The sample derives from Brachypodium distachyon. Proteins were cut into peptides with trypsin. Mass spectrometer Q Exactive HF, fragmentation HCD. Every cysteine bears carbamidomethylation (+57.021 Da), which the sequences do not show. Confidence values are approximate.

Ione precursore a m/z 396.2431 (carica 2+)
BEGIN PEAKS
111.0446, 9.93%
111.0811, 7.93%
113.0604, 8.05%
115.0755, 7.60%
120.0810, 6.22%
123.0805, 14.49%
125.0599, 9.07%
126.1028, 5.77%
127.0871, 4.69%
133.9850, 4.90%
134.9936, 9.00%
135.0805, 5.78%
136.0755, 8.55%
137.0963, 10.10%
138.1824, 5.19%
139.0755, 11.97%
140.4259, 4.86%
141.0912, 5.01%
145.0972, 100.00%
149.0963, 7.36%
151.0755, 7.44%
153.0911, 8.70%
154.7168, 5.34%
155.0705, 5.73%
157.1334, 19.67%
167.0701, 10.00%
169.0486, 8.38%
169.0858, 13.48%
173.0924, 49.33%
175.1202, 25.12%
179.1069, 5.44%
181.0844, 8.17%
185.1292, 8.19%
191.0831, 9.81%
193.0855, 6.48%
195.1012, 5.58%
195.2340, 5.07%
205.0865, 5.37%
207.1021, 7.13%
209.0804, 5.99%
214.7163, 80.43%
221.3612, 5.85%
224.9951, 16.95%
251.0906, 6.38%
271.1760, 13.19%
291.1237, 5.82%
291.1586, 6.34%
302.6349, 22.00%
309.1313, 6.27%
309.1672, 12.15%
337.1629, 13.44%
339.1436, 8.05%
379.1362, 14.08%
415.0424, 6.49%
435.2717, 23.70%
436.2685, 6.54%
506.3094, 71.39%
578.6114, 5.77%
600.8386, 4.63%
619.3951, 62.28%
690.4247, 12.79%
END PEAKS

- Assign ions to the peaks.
  175.1202 = y1 +R; 435.2717 = y3 +FL; 506.3094 = y4 +A; 619.3951 = y5 +I; 690.4247 = y6 +A; 173.0924 = b2 +TA; 271.1760 = y2-NH3; 145.0972 = a2; 157.1334 = internal AI-CO; 185.1292 = internal AI; 120.0810 = imm. F

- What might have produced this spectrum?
  1. TAIAFLR - confident, 98%